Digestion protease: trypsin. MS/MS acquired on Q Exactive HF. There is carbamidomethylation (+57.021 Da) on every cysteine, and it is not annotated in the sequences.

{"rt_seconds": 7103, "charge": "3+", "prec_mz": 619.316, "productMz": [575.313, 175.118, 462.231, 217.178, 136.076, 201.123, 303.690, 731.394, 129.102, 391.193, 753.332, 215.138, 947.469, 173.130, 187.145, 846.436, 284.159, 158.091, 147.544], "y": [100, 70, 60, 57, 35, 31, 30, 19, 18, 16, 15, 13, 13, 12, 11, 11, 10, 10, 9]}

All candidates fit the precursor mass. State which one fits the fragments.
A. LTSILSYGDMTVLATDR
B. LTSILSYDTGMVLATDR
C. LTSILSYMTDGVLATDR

C fits best. Matched b and y ions per candidate: 5 for A, 5 for B and 8 for C.

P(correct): 0.90
What each peak is:
136.076	immonium Y
158.091	y1-NH3
173.130	int SI-CO
175.118	y1
187.145	a2
201.123	int SI
215.138	b2
284.159	b3-H2O
391.193	y3
462.231	y4
575.313	y5
731.394	y7
846.436	y8
947.469	y9